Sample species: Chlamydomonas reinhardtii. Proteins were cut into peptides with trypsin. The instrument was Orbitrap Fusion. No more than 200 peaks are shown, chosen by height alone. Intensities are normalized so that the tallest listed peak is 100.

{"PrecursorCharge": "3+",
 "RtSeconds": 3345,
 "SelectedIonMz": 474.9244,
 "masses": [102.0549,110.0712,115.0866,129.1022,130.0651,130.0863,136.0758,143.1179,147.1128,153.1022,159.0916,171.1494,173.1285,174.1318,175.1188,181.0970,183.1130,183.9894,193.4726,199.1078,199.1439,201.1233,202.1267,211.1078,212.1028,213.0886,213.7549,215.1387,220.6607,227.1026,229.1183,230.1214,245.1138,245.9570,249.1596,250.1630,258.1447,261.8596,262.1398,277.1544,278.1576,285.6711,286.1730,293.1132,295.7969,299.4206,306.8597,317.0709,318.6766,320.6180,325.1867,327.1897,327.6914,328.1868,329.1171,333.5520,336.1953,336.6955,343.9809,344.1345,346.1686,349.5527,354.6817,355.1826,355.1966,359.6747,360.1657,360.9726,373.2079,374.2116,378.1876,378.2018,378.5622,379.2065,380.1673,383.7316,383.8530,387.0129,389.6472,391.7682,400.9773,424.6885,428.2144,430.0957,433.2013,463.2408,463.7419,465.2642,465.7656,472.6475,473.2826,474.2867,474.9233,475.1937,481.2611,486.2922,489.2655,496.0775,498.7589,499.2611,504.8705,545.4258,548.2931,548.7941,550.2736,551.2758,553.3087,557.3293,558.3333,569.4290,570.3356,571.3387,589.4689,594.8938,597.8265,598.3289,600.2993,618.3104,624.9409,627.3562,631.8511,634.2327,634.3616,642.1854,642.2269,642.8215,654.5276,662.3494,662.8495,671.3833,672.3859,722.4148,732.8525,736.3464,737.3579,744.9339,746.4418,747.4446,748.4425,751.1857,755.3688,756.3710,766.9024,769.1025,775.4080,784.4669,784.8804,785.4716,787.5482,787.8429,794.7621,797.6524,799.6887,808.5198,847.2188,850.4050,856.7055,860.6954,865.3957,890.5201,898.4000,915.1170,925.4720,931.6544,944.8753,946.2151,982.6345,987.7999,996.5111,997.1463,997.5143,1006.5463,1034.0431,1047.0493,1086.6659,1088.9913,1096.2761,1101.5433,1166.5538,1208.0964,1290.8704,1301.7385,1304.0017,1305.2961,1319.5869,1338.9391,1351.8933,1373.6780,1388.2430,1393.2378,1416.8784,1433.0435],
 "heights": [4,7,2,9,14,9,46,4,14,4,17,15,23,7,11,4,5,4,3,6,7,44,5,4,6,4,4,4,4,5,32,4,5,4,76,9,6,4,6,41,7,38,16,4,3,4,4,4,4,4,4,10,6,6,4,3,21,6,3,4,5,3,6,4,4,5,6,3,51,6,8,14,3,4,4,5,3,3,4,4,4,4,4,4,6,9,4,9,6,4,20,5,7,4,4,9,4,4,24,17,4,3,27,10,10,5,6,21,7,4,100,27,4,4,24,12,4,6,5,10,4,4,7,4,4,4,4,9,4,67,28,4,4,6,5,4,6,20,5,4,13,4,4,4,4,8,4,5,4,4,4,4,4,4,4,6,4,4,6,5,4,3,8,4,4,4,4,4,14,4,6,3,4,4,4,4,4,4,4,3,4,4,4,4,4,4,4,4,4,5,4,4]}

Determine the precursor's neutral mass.
From (m/z − 1.00728) × 3 we get 1421.751 Da.

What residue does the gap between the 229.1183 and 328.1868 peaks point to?
Observed difference: 99.0685. Matching residue: valine (V). Residue mass: 99.0684.

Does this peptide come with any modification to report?
Nope.

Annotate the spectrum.
201.1233 a_2; 229.1183 b_2; 548.2931 y_10^2; 597.8265 y_11^2; 498.7589 y_9^2; 499.2611 y_9^2 M+1; 996.5111 y_9; 147.1128 y_1; 755.3688 y_6; 598.3289 y_11^2 M+1; 548.7941 y_10^2 M+1; 662.3494 y_12^2; 130.0863 y_1-17; 463.2408 y_8^2; 129.1022 y_1-18; 378.1876 y_6^2; 925.4720 y_8; 474.9233 parent^3; 110.0712 H immonium; 997.5143 y_9 M+1; 618.3104 y_5; 328.1868 b_3; 262.1398 y_2; 202.1267 a_2 M+1; 245.1138 y_2-17; 230.1214 b_2 M+1; 379.2065 int(AGLH); 756.3710 y_6 M+1; 600.2993 y_5-18; 102.0549 E immonium; 662.8495 y_12^2 M+1; 489.2655 y_4; 463.7419 y_8^2 M+1; 211.1078 b_2-18

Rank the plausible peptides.
VEVVAGLHEVQDK [confident]

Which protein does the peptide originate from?
Uncharacterized protein (CHLRE_07g319300v5, A0A2K3DIY0), residues 1056 to 1068; the same sequence is also encoded elsewhere (other genes: 1).

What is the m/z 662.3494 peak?
m/z 662.3494 is due to y_12^2, that is, the last 12 residues (EVVAGLHEVQDK), charge 2+.